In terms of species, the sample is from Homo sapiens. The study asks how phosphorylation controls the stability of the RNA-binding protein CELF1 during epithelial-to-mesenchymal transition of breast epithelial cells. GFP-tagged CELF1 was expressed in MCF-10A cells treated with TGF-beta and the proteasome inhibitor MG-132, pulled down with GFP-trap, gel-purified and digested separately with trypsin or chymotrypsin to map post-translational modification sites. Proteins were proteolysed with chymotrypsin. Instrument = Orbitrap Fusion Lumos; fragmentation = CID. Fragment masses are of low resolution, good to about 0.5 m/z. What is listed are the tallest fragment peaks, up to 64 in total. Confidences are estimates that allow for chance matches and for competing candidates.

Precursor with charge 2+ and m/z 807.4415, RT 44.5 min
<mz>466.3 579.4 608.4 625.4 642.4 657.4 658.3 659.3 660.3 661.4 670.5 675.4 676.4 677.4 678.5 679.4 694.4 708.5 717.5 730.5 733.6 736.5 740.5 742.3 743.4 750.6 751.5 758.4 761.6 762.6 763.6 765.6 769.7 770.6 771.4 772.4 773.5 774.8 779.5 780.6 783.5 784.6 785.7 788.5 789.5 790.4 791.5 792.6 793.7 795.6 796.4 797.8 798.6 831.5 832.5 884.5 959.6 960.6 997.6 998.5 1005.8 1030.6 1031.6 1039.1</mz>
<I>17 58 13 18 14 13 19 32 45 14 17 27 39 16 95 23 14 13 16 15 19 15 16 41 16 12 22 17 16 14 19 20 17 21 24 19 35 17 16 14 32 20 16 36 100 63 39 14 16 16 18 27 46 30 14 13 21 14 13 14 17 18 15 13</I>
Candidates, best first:
#1 GALQTLAGATAGLNVGSL (confidence 90%)
Mods: none
Precursor error: -6.2 ppm
Intensity explained: 18%
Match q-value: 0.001
Organism: Homo sapiens
Measured neutral mass: 1612.868 Da
Fragment annotation:
- y7, 659.3
- b8-H2O, 694.4
- y8, 730.5
- b9, 783.5
- b9 iso1, 784.6
- p-H2O²⁺, 798.6
- y9, 831.5
- y9 iso1, 832.5
- b10, 884.5
- y11, 959.6
- y11 iso1, 960.6
- y12, 1030.6